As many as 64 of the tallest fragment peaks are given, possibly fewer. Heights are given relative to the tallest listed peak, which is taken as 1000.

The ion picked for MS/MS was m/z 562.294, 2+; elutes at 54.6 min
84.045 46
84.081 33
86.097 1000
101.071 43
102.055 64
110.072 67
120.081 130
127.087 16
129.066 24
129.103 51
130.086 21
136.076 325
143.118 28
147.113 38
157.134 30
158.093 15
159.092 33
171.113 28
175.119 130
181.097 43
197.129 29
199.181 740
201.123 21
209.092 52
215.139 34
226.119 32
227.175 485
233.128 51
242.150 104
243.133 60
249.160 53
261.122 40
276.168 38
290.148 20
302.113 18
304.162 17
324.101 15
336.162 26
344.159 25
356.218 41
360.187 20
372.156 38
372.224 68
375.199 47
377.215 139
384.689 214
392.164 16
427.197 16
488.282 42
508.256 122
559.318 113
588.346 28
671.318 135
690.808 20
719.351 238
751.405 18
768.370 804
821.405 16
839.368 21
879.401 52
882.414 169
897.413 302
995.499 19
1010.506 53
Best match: LLEPYMTTR, 99%
Modifications: none; Formula: C50H82N12O15S; Calculated mass: 1122.5743 Da; Explained intensity: 73%; Bond coverage: 8 of 8; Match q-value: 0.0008; Neutral mass: 1122.573 Da; Order taken from the database: none
Explained peaks: 175.119 y1+ +R, 276.168 y2+ +T, 377.215 y3+ +T, 508.256 y4+ +M, 671.318 y5+ +Y, 336.162 y5++, 768.370 y6+ +P, 384.689 y6++, 897.413 y7+ +E, 1010.506 y8+ +L, 227.175 b2+ +LL, 356.218 b3+ +E, 158.093 y1-NH3+, 360.187 y3-NH3+, 879.401 y7-H2O+, 199.181 a2+, 215.139 internal-LE-CO, 233.128 internal-PY-CO, 243.133 internal-LE, 261.122 internal-PY, 392.164 internal-PYM, 84.045 imm. E-H2O, 86.097 imm. L/I, 102.055 imm. E, 136.076 imm. Y

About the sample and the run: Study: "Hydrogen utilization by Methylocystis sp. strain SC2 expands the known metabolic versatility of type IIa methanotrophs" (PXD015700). The sample under study is from Methylocystis hydrogenophila. Experimental condition: strain: SC2; material: cells. Proteins were subjected to digestion with trypsin. MS/MS acquired on Q Exactive.